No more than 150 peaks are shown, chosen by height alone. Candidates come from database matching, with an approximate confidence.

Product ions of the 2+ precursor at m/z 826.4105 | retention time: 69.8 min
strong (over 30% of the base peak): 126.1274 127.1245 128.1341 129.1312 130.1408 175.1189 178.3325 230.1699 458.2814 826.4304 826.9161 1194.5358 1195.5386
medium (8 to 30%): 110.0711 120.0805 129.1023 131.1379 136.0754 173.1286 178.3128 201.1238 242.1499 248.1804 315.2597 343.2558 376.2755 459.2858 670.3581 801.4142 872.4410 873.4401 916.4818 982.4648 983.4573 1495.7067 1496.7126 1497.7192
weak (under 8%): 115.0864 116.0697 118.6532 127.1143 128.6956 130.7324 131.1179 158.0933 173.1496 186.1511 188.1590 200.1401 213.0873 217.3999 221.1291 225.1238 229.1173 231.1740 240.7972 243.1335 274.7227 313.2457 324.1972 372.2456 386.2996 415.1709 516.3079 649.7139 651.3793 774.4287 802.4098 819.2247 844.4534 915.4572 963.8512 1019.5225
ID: [TMT6plex]-LDPDMAFC[Carbamidomethyl]ANIR, probability 99%
Modifications: a TMT 6/10/11-plex tag on the N-terminus and carbamidomethylation on C8
Calculated mass: 1650.8061 Da
Error: +0.2 ppm
Bonds covered: 7 of 11
Precursor neutral mass: 1650.806 Da
Marked peaks: 175.1189 [y1], 982.4648 [y8], 1194.5358 [y10], 343.2558 [b1], 458.2814 [b2], 670.3581 [b4], 801.4142 [b5], 872.4410 [b6], 1019.5225 [b7], 158.0933 [y1-NH3], 315.2597 [a1], 120.0805 [immonium F], 230.1699 [intact tag], 126.1274 [reporter], 127.1245 [reporter], 128.1341 [reporter], 129.1312 [reporter], 130.1408 [reporter], 131.1379 [reporter], 231.1740 [intact tag isotope], 459.2858 [b2 isotope], 873.4401 [b6 isotope], 1195.5386 [y10 isotope]

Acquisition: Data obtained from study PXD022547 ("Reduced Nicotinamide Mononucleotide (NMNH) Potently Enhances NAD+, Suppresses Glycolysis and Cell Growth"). Sample species: Homo sapiens. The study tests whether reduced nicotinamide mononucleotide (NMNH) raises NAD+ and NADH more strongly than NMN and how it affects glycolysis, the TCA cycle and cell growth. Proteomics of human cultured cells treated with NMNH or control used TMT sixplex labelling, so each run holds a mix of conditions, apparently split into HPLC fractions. Sample conditions: material: cultured cells. Digestion enzyme: trypsin. Fragmentation was carried out by HCD, with Orbitrap Fusion Lumos as the instrument.